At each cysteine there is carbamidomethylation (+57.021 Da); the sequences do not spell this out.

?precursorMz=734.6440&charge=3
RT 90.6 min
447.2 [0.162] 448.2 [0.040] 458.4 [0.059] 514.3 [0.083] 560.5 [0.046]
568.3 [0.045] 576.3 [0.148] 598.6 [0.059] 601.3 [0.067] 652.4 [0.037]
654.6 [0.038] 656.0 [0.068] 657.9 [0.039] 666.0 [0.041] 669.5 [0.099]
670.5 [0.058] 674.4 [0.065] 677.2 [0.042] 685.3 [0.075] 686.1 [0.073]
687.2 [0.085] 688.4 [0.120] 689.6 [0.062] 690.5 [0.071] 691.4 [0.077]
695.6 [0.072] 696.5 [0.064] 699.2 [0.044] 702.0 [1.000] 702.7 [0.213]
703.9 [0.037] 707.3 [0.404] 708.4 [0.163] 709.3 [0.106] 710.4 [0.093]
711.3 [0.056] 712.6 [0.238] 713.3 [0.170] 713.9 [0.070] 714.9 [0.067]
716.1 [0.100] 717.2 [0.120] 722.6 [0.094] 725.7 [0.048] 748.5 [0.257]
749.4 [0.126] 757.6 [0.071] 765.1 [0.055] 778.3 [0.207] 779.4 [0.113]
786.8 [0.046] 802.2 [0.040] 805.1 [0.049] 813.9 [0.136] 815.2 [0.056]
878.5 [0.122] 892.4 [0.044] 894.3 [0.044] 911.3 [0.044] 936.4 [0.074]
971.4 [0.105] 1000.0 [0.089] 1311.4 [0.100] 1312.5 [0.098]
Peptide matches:
1) SPESLSS[+79.9663]PAMEDLAMEWGGK | 0.80
2) S[+79.9663]PESLSSPAMEDLAMEWGGK | 0.10
3) SPESLS[+79.9663]SPAMEDLAMEWGGK | 0.10
Localization is not certain.
Annotation (top candidate):
447.2 [0.162] [y4] 448.2 [0.040] [y4 isotope] 458.4 [0.059] [unassigned] 514.3 [0.083] [b5] 560.5 [0.046] [unassigned]
568.3 [0.045] [y10++] 576.3 [0.148] [y5] 598.6 [0.059] [unassigned] 601.3 [0.067] [b6] 652.4 [0.037] [unassigned]
654.6 [0.038] [unassigned] 656.0 [0.068] [unassigned] 657.9 [0.039] [unassigned] 666.0 [0.041] [unassigned] 669.5 [0.099] [y12++]
670.5 [0.058] [unassigned] 674.4 [0.065] [unassigned] 677.2 [0.042] [unassigned] 685.3 [0.075] [unassigned] 686.1 [0.073] [unassigned]
687.2 [0.085] [unassigned] 688.4 [0.120] [unassigned] 689.6 [0.062] [unassigned] 690.5 [0.071] [unassigned] 691.4 [0.077] [unassigned]
695.6 [0.072] [unassigned] 696.5 [0.064] [unassigned] 699.2 [0.044] [b14-H3PO4++] 702.0 [1.000] [parent-H3PO4+++] 702.7 [0.213] [unassigned]
703.9 [0.037] [unassigned] 707.3 [0.404] [y6] 708.4 [0.163] [y6 isotope] 709.3 [0.106] [unassigned] 710.4 [0.093] [unassigned]
711.3 [0.056] [unassigned] 712.6 [0.238] [b13++] 713.3 [0.170] [unassigned] 713.9 [0.070] [unassigned] 714.9 [0.067] [unassigned]
716.1 [0.100] [unassigned] 717.2 [0.120] [unassigned] 722.6 [0.094] [unassigned] 725.7 [0.048] [unassigned] 748.5 [0.257] [b14++]
749.4 [0.126] [unassigned] 757.6 [0.071] [unassigned] 765.1 [0.055] [unassigned] 778.3 [0.207] [y7] 779.4 [0.113] [y7 isotope]
786.8 [0.046] [unassigned] 802.2 [0.040] [unassigned] 805.1 [0.049] [unassigned] 813.9 [0.136] [b15++] 815.2 [0.056] [unassigned]
878.5 [0.122] [b16++] 892.4 [0.044] [unassigned] 894.3 [0.044] [unassigned] 911.3 [0.044] [unassigned] 936.4 [0.074] [b9]
971.4 [0.105] [b17++] 1000.0 [0.089] [b18++] 1311.4 [0.100] [b12] 1312.5 [0.098] [b12 isotope]

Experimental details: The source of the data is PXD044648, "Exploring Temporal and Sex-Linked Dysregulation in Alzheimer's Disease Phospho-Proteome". In terms of species, the sample is from Mus musculus. Global hippocampal phosphoproteome profiling of the 5XFAD familial Alzheimer's disease mouse model versus wild-type mice across three ages (three, six and nine months) with equal numbers of males and females. These runs belong to the nine-month time point. The enzyme used for digestion was trypsin. Mass spectrometer LTQ Orbitrap Elite, fragmentation CID. Fragment masses are of low resolution, good to about 0.5 m/z.